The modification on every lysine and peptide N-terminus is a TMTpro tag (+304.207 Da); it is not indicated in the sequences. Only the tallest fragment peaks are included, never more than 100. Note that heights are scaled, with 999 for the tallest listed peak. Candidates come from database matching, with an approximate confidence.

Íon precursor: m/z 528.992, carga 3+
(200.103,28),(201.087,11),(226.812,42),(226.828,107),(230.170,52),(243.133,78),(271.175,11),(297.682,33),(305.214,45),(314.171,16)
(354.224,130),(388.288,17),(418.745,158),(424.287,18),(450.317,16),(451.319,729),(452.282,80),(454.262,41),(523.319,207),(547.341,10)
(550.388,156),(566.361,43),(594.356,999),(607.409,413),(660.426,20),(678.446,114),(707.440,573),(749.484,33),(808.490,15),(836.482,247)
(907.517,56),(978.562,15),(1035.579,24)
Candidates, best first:
1) FAALEAAGVK (0.99)
Mods: only the fixed ones
Chemical formula: C61[13C]14H123N13[15N]4O19
Calculated monoisotopic mass: 1583.9532 Da
Matched intensity: 86%
Cleavages seen: 9 of 9
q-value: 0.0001
Neutral mass: 1583.954 Da
Order not shown by the fragments: none
Fragment matches:
b3 594.356
y1 451.319
b4 707.440
y3 607.409
b5 836.482
b2 523.319
y2 550.388
y4 678.446
b1 452.282
internal-LE 243.133
b6 907.517
intact tag 305.214
a3 566.361
y5 749.484
internal-AAG 200.103
b8 1035.579
a1 424.287
internal-ALE 314.171
b7 978.562
a5 808.490
internal-EA 201.087

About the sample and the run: Protein cleavage by trypsin. The instrument was Orbitrap Fusion Lumos.